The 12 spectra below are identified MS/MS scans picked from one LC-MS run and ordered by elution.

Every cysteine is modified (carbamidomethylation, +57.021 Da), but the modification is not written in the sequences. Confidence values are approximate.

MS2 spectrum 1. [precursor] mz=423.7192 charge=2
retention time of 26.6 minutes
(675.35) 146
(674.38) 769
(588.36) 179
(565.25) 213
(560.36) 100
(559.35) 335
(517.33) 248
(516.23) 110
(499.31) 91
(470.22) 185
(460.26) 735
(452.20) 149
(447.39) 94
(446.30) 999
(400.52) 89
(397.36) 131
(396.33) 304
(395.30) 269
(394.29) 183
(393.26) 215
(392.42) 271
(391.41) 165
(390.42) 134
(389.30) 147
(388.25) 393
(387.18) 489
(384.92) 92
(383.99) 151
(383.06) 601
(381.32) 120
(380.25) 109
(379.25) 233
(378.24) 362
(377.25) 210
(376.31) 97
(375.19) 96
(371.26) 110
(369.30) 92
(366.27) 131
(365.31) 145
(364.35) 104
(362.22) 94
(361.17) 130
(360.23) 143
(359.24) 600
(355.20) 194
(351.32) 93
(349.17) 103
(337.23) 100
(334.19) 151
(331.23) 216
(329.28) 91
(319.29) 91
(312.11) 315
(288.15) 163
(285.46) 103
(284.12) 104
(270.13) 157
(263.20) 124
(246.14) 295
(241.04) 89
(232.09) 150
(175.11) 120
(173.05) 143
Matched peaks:
175.11 → y1+ +R
232.09 → y2+ +G
331.23 → y3+ +V
460.26 → y4+ +E
559.35 → y5+ +V
674.38 → y6+ +D
173.05 → b2+ +AT
288.15 → b3+ +D
387.18 → b4+ +V
516.23 → b5+ +E
270.13 → b3-H2O+
560.36 → y5+ isotope
675.35 → y6+ isotope
Best candidate: ATDVEVGR (very strong)
Elemental formula: C34H59N11O14
Calculated mass: 845.4243 Da
Share of listed intensity explained: 27%

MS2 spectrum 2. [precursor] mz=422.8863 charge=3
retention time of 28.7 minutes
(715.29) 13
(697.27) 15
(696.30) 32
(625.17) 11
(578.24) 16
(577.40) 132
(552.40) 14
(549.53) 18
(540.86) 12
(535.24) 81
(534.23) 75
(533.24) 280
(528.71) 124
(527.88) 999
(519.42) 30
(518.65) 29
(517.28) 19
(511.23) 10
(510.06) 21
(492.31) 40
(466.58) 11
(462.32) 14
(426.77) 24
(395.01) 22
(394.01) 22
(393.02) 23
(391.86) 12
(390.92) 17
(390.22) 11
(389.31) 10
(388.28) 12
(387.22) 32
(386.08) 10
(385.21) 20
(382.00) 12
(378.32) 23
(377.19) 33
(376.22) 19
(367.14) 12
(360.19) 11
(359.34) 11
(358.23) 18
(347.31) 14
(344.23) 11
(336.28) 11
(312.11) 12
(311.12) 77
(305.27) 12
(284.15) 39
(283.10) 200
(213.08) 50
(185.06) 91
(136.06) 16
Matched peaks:
426.77 → y7++
492.31 → y8++ +M
527.88 → y9++ +A
577.40 → y10++ +V
213.08 → b2+ +LV
185.06 → a2+
387.22 → a4+
Best candidate: LVAMHCHLGTK (very strong)
Elemental formula: C54H91N17O14S2
Calculated mass: 1265.6373 Da
Share of listed intensity explained: 47%

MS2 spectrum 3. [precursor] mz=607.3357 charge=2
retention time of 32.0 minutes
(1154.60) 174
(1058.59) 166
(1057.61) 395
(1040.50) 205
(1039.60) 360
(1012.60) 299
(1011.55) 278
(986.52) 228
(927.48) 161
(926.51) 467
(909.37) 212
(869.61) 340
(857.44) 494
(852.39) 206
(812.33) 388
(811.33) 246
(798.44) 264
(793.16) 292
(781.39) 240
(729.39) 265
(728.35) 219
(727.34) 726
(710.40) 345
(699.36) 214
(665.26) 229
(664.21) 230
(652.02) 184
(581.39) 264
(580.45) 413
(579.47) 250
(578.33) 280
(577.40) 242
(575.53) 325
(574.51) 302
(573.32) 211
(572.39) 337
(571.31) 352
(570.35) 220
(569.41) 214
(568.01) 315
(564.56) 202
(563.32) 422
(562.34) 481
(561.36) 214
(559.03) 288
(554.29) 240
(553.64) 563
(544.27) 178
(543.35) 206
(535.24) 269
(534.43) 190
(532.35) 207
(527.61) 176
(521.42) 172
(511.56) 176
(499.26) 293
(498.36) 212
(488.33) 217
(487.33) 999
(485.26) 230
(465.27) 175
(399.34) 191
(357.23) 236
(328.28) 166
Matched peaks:
487.33 → y5+
729.39 → y7+ +LE
857.44 → y8+ +Q
986.52 → y9+ +E
1057.61 → y10+ +A
357.23 → b3+ +RAE
485.26 → b4+ +Q
727.34 → b6+ +LE
798.44 → b7+ +A
869.61 → b8+ +A
926.51 → b9+ +G
1039.60 → b10+ +L
328.28 → y3-NH3+
710.40 → b6-NH3+
781.39 → b7-NH3+
852.39 → b8-NH3+
570.35 → a5+
1011.55 → a10+
488.33 → y5+ isotope
728.35 → b6+ isotope
927.48 → b9+ isotope
1040.50 → b10+ isotope
1058.59 → y10+ isotope
Best candidate: RAEQLEAAGLR (very strong)
Elemental formula: C50H88N18O17
Calculated mass: 1212.6575 Da
Share of listed intensity explained: 41%
Organism: Trypanosoma cruzi

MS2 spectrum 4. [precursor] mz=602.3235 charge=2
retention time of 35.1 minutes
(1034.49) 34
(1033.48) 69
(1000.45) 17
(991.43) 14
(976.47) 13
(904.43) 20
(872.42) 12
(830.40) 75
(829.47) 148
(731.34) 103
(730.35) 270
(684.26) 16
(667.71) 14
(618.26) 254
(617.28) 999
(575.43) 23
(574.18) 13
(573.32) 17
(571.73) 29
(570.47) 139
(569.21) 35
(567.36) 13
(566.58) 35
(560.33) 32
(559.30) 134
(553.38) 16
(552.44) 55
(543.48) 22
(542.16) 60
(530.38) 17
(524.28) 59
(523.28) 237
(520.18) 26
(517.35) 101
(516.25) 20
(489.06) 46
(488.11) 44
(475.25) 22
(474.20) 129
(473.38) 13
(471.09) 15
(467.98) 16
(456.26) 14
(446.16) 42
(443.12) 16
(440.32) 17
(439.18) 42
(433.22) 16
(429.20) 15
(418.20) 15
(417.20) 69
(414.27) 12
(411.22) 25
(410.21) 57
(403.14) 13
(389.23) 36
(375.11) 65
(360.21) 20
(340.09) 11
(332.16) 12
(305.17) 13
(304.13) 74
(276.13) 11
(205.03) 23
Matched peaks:
332.16 → y3+ +QGK
433.22 → y4+ +T
520.18 → y5+ +S
617.28 → y6+ +P
730.35 → y7+ +I
829.47 → y8+ +V
1033.48 → y10+ +GM[Oxidation]
517.35 → y10++
375.11 → b4+
474.20 → b5+ +V
872.42 → b9+
569.21 → b6-H2O+
446.16 → a5+
559.30 → a6+
475.25 → b5+ isotope
618.26 → y6+ isotope
731.34 → y7+ isotope
830.40 → y8+ isotope
1034.49 → y10+ isotope
Best candidate: AVGM[Oxidation]VIPSTQGK (very strong)
Elemental formula: C51H90N14O17S
Calculated mass: 1202.6329 Da
Share of listed intensity explained: 63%

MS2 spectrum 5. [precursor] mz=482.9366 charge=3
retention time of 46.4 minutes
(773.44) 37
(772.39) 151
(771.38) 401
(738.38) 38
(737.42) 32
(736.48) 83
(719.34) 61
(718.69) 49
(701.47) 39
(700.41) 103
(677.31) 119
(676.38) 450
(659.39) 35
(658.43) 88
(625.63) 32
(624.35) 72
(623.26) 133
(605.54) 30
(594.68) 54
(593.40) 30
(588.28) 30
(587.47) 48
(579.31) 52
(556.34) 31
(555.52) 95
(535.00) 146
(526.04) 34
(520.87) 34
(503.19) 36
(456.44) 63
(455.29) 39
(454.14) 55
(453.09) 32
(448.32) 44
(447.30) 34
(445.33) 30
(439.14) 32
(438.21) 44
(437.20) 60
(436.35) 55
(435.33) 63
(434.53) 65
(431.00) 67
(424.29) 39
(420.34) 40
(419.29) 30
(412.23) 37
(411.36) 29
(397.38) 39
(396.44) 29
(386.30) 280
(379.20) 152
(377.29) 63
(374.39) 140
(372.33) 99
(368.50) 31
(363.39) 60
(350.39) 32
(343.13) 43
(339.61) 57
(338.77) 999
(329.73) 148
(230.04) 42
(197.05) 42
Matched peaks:
379.20 → y3+ +GFR
579.31 → y5+ +VT
676.38 → y6+ +P
338.77 → y6++
374.39 → y7++ +A
700.41 → b6+
771.38 → b7+ +A
386.30 → b7++
535.00 → b10++ +PVT
658.43 → y6-H2O+
329.73 → y6-H2O++
659.39 → y6-H2O+ isotope
677.31 → y6+ isotope
701.47 → b6+ isotope
772.39 → b7+ isotope
Best candidate: SKLEEIAPVTGFR (very strong)
Elemental formula: C65H107N17O20
Calculated mass: 1445.7878 Da
Share of listed intensity explained: 58%
Organism: Trypanosoma cruzi

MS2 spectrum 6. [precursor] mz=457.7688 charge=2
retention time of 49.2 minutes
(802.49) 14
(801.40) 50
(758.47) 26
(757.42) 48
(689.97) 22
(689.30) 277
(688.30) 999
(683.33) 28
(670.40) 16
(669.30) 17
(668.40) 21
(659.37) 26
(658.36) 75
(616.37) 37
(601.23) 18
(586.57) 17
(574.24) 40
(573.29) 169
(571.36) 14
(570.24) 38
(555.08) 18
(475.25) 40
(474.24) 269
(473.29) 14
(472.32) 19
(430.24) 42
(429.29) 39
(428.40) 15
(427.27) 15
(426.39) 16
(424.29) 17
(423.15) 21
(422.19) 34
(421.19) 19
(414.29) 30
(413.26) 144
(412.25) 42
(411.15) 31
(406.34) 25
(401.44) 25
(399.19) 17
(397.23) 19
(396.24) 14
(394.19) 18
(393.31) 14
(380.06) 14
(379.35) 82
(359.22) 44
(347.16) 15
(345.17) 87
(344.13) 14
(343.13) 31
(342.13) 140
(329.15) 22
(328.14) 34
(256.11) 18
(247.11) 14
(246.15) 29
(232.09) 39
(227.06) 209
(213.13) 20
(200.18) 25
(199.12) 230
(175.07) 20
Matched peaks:
175.07 → y1+ +R
232.09 → y2+ +G
345.17 → y3+ +L
474.24 → y4+ +E
573.29 → y5+ +V
688.30 → y6+ +D
801.40 → y7+ +L
227.06 → b2+ +LL
342.13 → b3+ +D
570.24 → b5+ +VE
683.33 → b6+ +L
328.14 → y3-NH3+
199.12 → a2+
413.26 → a4+
475.25 → y4+ isotope
571.36 → b5+ isotope
574.24 → y5+ isotope
689.30 → y6+ isotope
802.49 → y7+ isotope
Best candidate: LLDVELGR (very strong)
Elemental formula: C40H71N11O13
Calculated mass: 913.5233 Da
Share of listed intensity explained: 71%
Organism: Trypanosoma cruzi

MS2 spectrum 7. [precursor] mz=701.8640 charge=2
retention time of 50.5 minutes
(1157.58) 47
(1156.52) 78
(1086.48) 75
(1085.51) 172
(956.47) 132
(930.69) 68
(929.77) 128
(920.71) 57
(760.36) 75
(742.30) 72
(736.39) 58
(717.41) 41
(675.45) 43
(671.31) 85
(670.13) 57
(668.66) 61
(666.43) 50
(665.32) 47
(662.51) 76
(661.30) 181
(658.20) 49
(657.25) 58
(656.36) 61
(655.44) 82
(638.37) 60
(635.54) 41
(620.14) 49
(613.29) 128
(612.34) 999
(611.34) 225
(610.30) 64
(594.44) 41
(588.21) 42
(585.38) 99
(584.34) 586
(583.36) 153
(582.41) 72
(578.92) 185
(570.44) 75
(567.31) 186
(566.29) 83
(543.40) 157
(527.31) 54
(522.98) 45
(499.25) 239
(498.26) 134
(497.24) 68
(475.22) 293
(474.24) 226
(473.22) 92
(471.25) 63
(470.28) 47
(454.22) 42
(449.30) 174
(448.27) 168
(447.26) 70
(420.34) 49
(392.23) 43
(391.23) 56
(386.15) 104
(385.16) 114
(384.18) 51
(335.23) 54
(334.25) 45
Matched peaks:
475.22 → y4+
661.30 → y6+ +GE
760.36 → y7+ +V
1085.51 → y10+ +PDL
543.40 → y10++
1156.52 → y11+ +A
578.92 → y11++
1086.48 → y10+ isotope
Best candidate: VFAPDLVGENDVK (strong)
Elemental formula: C63H99N15O21
Calculated mass: 1401.7140 Da
Share of listed intensity explained: 17%
Organism: Trypanosoma cruzi

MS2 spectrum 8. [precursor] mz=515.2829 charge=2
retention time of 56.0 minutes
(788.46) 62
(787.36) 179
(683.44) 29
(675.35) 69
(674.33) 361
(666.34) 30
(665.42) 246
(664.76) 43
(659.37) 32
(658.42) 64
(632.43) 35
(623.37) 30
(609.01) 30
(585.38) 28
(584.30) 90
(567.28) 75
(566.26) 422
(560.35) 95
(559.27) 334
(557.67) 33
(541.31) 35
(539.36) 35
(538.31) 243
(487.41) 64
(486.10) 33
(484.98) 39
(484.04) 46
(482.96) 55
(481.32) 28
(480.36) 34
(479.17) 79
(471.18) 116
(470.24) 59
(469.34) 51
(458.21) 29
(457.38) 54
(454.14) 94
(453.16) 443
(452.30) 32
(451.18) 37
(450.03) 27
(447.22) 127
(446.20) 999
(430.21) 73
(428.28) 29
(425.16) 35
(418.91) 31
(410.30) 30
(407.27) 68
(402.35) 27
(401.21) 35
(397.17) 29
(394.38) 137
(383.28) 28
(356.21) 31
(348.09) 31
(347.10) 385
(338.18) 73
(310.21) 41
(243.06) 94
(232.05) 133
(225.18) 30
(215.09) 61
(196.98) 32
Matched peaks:
232.05 → y2+ +GR
347.10 → y3+ +D
446.20 → y4+ +V
559.27 → y5+ +I
674.33 → y6+ +D
787.36 → y7+ +L
394.38 → y7++
243.06 → b2+ +EL
356.21 → b3+ +L
471.18 → b4+ +D
584.30 → b5+ +I
683.44 → b6+ +V
541.31 → y5-H2O+
338.18 → b3-H2O+
453.16 → b4-H2O+
566.26 → b5-H2O+
665.42 → b6-H2O+
447.22 → y4+ isotope
454.14 → b4-H2O+ isotope
560.35 → y5+ isotope
567.28 → b5-H2O+ isotope
585.38 → b5+ isotope
666.34 → b6-H2O+ isotope
675.35 → y6+ isotope
788.46 → y7+ isotope
Best candidate: ELLDIVDGR (very strong)
Elemental formula: C44H76N12O16
Calculated mass: 1028.5502 Da
Share of listed intensity explained: 72%
Organism: Trypanosoma cruzi

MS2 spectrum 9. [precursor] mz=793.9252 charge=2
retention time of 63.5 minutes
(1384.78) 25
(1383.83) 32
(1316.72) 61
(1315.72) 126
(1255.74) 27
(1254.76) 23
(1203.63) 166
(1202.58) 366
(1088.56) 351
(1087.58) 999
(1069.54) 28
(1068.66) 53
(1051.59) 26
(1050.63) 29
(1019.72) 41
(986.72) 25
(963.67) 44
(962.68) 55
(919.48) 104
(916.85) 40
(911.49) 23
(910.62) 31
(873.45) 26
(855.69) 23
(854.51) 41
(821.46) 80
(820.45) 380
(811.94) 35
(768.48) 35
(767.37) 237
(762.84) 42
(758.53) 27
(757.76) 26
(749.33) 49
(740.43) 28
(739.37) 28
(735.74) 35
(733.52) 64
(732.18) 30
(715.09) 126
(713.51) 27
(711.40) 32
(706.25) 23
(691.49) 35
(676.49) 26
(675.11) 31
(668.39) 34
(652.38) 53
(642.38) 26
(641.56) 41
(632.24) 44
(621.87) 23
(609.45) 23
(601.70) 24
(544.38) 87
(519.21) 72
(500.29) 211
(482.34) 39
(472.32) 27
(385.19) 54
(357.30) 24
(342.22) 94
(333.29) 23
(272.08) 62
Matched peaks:
333.29 → y3+ +EGK
519.21 → y4+ +W
632.24 → y5+ +L
733.52 → y6+ +T
820.45 → y7+ +S
919.48 → y8+ +V
1087.58 → y10+ +PA
544.38 → y10++
1202.58 → y11+ +D
1315.72 → y12+ +L
715.09 → y13++ +L
272.08 → b3+ +SAL
385.19 → b4+ +L
500.29 → b5+ +D
668.39 → b7+ +PA
767.37 → b8+ +V
854.51 → b9+ +S
1068.66 → b11+ +TL
1254.76 → b12+ +W
1383.83 → b13+ +E
482.34 → b5-H2O+
749.33 → b8-H2O+
1050.63 → b11-H2O+
357.30 → a4+
472.32 → a5+
768.48 → b8+ isotope
821.46 → y7+ isotope
855.69 → b9+ isotope
1088.56 → y10+ isotope
1203.63 → y11+ isotope
1316.72 → y12+ isotope
1384.78 → b13+ isotope
Best candidate: SALLDPAVSTLWEGK (very strong)
Elemental formula: C72H115N17O23
Calculated mass: 1585.8352 Da
Share of listed intensity explained: 79%
Organism: Trypanosoma cruzi

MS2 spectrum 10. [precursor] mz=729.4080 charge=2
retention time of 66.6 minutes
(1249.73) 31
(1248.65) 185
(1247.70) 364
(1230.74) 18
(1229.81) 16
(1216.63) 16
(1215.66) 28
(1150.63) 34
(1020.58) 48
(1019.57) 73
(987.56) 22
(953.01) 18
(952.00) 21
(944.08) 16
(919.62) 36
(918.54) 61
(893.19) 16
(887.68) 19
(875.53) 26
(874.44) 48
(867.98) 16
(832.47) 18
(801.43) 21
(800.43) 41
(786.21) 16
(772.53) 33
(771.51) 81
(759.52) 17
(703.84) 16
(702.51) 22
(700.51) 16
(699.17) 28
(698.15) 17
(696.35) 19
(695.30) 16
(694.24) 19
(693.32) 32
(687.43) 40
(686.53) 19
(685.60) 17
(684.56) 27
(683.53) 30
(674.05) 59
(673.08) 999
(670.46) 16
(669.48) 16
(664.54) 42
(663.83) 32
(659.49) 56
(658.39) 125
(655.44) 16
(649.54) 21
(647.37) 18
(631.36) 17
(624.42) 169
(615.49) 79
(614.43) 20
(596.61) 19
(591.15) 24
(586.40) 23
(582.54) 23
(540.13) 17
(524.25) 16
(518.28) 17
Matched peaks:
658.39 → y6+
771.51 → y7+ +L
918.54 → y8+ +F
1019.57 → y9+ +T
1150.63 → y10+ +M
1247.70 → y11+ +P
624.42 → y11++
673.08 → y12++ +P
687.43 → b6+
800.43 → b7+ +L
659.49 → y6+ isotope
801.43 → b7+ isotope
919.62 → y8+ isotope
1020.58 → y9+ isotope
1248.65 → y11+ isotope
Best candidate: LPPMTFLPLDSVK (very strong)
Elemental formula: C69H112N14O18S
Calculated mass: 1456.8000 Da
Share of listed intensity explained: 67%
Organism: Trypanosoma cruzi

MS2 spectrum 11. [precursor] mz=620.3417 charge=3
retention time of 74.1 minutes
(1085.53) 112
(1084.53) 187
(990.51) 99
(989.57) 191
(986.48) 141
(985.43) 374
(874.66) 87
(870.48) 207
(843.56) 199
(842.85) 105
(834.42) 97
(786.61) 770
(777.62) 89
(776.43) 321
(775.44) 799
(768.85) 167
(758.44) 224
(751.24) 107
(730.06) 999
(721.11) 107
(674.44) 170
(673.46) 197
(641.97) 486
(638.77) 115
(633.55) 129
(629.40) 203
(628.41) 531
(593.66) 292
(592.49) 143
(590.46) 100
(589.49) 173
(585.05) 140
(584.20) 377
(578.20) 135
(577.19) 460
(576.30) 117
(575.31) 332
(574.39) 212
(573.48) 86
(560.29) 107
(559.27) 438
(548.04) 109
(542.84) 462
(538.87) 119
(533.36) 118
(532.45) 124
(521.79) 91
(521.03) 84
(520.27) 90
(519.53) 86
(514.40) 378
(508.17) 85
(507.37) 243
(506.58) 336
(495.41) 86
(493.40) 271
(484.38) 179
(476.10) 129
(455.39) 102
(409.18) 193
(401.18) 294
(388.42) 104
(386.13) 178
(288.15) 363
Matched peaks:
288.15 → y2+ +LR
401.18 → y3+ +L
514.40 → y4+ +L
628.41 → y5+ +N
775.44 → y6+ +F
388.42 → y6++
874.66 → y7+ +V
989.57 → y8+ +D
495.41 → y8++
593.66 → y10++ +PV
641.97 → y11++ +P
476.10 → b4+
577.19 → b5+ +T
870.48 → b8+ +PPV
985.43 → b9+ +D
493.40 → b9++
1084.53 → b10+ +V
542.84 → b10++
673.46 → b12++ +FN
730.06 → b13++ +L
786.61 → b14++ +L
842.85 → b15++ +L
758.44 → y6-NH3+
484.38 → b9-H2O++
578.20 → b5+ isotope
629.40 → y5+ isotope
776.43 → y6+ isotope
986.48 → b9+ isotope
990.51 → y8+ isotope
1085.53 → b10+ isotope
Best candidate: LTNM[Oxidation]TPPVDVFNLLLR (very strong)
Elemental formula: C84H139N21O24S
Calculated mass: 1858.0023 Da
Share of listed intensity explained: 63%

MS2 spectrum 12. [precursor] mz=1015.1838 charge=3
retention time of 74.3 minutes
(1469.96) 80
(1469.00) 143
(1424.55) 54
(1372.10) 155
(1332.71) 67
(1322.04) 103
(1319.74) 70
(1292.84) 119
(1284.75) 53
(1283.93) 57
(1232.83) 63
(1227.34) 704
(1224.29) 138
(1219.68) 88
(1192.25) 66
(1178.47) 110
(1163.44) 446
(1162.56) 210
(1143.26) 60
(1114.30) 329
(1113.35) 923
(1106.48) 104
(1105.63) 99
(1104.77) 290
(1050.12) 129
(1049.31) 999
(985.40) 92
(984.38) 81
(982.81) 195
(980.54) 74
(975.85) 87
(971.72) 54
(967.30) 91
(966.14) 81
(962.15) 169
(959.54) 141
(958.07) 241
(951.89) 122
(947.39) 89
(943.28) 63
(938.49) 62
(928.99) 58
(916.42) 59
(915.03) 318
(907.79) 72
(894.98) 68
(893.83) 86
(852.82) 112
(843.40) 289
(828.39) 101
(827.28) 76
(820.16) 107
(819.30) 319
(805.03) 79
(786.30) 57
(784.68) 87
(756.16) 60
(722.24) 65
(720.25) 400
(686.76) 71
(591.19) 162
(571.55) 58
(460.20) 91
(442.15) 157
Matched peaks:
1469.00 → y13+
784.68 → y14++ +V
943.28 → y17++ +TES
1049.31 → y19++ +DP
1113.35 → y20++ +Q
1162.56 → y21++ +V
1227.34 → y22++ +E
1292.84 → y23++ +M
1372.10 → y25++ +TG
915.03 → y25+++
460.20 → b4+
591.19 → b5+ +M
720.25 → b6+ +E
819.30 → b7+ +V
947.39 → b8+ +Q
893.83 → b16++
442.15 → b4-H2O+
820.16 → b7+ isotope
1469.96 → y13+ isotope
Best candidate: [Acetyl]-MQTGMEVQDPTESVPLSYALLELPPKK (strong)
Elemental formula: C135H219N31O44S2
Calculated mass: 3042.5294 Da
Share of listed intensity explained: 51%
Organism: Trypanosoma cruzi

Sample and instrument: Organism(s): Trypanosoma cruzi Dm28c. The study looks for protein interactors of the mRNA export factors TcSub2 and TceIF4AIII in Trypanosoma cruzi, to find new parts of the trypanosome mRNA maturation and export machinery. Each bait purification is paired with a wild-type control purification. Conditions of this sample: strain: Dm28c; genotype: wild type. The digesting enzyme was trypsin. Spectrometer: LTQ Orbitrap XL ETD. Expect fragment mass errors of up to 0.5 m/z.